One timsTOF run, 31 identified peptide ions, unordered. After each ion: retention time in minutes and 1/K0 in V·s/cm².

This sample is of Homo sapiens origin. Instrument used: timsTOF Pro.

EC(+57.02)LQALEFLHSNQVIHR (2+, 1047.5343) RT 36.7 min; 1/K0 = 1.262
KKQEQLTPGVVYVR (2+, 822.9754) RT 21.8 min; 1/K0 = 1.075
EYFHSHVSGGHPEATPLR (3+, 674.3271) RT 19.5 min; 1/K0 = 0.916
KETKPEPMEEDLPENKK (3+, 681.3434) RT 15.8 min; 1/K0 = 0.892
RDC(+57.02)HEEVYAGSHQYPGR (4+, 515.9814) RT 14.8 min; 1/K0 = 0.848
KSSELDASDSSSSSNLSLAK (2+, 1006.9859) RT 22.6 min; 1/K0 = 1.171
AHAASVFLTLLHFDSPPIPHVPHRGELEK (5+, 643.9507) RT 43.0 min; 1/K0 = 0.957
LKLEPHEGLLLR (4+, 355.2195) RT 29.1 min; 1/K0 = 0.756
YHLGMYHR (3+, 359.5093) RT 16.5 min; 1/K0 = 0.692
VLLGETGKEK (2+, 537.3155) RT 14.8 min; 1/K0 = 0.919
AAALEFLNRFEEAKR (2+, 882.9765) RT 32.7 min; 1/K0 = 1.135
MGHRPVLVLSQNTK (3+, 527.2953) RT 31.8 min; 1/K0 = 0.826
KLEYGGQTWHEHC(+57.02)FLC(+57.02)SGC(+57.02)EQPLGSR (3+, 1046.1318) RT 30.2 min; 1/K0 = 1.028
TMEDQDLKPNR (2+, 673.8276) RT 15.6 min; 1/K0 = 0.966
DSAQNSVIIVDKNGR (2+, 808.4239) RT 21.9 min; 1/K0 = 1.062
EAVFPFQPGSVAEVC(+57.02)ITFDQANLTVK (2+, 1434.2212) RT 58.8 min; 1/K0 = 1.388
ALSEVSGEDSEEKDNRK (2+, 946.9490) RT 13.1 min; 1/K0 = 1.140
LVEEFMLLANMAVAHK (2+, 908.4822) RT 52.3 min; 1/K0 = 1.205
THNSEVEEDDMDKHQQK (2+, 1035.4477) RT 7.6 min; 1/K0 = 1.140
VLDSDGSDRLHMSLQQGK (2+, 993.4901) RT 24.9 min; 1/K0 = 1.177
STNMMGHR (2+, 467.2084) RT 10.2 min; 1/K0 = 0.799
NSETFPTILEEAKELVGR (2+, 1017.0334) RT 51.1 min; 1/K0 = 1.283
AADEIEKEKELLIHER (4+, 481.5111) RT 27.4 min; 1/K0 = 0.791
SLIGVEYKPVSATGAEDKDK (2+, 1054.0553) RT 26.3 min; 1/K0 = 1.216
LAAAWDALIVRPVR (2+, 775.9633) RT 41.5 min; 1/K0 = 1.104
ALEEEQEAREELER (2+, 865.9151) RT 24.8 min; 1/K0 = 1.142
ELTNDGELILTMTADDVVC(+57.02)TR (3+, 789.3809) RT 58.7 min; 1/K0 = 1.063
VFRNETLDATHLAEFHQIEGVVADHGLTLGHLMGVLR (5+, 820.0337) RT 51.0 min; 1/K0 = 1.058
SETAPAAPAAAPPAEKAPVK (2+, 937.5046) RT 20.8 min; 1/K0 = 1.166
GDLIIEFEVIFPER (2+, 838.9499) RT 58.9 min; 1/K0 = 1.073
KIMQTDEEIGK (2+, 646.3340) RT 17.3 min; 1/K0 = 0.984